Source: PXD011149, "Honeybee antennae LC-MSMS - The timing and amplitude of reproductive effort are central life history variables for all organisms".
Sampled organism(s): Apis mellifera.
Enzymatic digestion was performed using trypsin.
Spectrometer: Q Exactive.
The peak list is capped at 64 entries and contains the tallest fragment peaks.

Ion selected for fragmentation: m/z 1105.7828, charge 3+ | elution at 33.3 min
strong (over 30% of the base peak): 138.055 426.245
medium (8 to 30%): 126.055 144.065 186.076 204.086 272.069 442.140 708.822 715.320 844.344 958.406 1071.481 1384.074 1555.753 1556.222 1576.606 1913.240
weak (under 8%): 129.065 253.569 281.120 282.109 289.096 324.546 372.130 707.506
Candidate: QC(cam)TC(cam)PSGEELNKDGYTC(cam)EDLNEC(cam)EPPGR, probability 0.60
Neutral mass: 3314.327 Da
Peak identities:
* 272.069 = b2-NH3
* 289.096 = b2
* 372.130 = b3-H2O
* 426.245 = y4
* 715.320 = y6
* 958.406 = y8
* 1071.481 = y9
* 1576.606 = b14